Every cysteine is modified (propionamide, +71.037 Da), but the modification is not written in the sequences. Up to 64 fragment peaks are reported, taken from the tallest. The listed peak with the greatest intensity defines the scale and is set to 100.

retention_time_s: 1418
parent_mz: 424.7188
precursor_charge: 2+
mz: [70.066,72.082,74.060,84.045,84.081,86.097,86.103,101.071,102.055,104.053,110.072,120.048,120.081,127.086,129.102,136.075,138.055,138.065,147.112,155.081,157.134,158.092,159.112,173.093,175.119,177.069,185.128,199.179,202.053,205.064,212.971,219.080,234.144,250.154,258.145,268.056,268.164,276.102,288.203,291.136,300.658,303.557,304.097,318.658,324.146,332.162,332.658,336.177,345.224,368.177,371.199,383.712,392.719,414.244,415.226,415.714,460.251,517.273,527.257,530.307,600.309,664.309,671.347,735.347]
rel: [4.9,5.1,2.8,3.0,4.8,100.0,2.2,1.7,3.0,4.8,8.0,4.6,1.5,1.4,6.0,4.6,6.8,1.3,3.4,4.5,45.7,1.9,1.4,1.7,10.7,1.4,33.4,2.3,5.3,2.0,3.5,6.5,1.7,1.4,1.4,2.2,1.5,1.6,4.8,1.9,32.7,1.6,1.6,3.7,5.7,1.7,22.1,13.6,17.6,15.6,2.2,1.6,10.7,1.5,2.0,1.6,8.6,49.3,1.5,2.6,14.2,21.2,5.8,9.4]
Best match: LAM[+15.9949]GN[+0.9840]GLR
Posterior probability: 99%
Chemical formula: C34H61N11O12S | Theoretical neutral mass: 847.4222 Da | Matched intensity: 80% | Cleavages seen: 7 of 7 | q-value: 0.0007 | Source protein: long-chain-fatty-acid--CoA ligase (SLC27A2, F1MQP2) | Location: 282-289 | Taxon: Bos taurus | Measured neutral mass: 847.423 Da
Fragment assignments: 175.119 y1, 288.203 y2, 345.224 y3, 460.251 y4, 517.273 y5, 664.309 y6, 332.658 y6++, 735.347 y7, 368.177 y7++, 185.128 b2, 332.162 b3, 158.092 y1-NH3, 600.309 y6-CH4SO, 300.658 y6-CH4SO++, 324.146 y6-NH3++, 671.347 y7-CH4SO, 336.177 y7-CH4SO++, 268.164 b3-CH4SO, 157.134 a2, 392.719 precursor-CH4SO++, 415.714 precursor-H2O++, 177.069 internal M[+15.9949]G-CO, 205.064 internal M[+15.9949]G, 219.080 internal AM[+15.9949], 276.102 internal AM[+15.9949]G, 86.097 immonium L/I, 104.053 immonium M

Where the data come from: The sample was obtained from Bos taurus. Recorded for this sample: strain: German Holstein; material: kidney cortex and medulla; medium: total mixed ration, 15% crude protein. Digested with trypsin. Source instrument: Q Exactive HF.